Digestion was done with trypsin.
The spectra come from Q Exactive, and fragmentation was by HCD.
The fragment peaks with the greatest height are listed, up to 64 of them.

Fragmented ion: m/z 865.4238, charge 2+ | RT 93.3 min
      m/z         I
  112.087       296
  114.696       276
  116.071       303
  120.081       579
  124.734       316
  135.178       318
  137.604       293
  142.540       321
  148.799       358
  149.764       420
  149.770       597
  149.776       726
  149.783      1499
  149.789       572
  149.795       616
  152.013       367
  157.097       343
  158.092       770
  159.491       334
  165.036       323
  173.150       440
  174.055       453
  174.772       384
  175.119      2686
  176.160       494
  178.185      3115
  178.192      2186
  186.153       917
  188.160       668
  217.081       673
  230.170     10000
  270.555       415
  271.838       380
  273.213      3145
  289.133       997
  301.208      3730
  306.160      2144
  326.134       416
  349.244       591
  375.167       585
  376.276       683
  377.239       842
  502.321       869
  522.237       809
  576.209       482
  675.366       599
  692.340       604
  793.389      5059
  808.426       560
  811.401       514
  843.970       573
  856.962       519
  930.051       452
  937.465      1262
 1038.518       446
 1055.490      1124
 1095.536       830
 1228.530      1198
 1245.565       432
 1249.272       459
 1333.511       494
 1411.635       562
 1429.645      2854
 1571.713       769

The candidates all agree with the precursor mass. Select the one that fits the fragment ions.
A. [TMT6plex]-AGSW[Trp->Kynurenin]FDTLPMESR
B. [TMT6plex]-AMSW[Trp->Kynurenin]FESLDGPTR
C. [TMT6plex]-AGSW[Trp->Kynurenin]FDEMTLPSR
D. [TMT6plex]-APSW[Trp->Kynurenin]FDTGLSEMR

[TMT6plex]-APSW[Trp->Kynurenin]FDTGLSEMR, listed as D. Match counts for b and y ions: 4 for A, 3 for B, 3 for C and 13 for D.

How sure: 90%
What each peak is: 175.119 = y1 | 306.160 = y2 | 522.237 = y4 | 692.340 = y6 | 793.389 = y7 | 1055.490 = y9 | 1245.565 = y10 | 1429.645 = y12 | 301.208 = b1 | 675.366 = b4 | 937.465 = b6 | 1038.518 = b7 | 1095.536 = b8 | 158.092 = y1-NH3 | 289.133 = y2-NH3 | 1228.530 = y10-NH3 | 1411.635 = y12-H2O | 273.213 = a1 | 217.081 = internal DT | 375.167 = internal PSW[Trp->Kynurenin] | 112.087 = Imm-R-NH3 | 120.081 = Imm-F | 230.170 = intact tag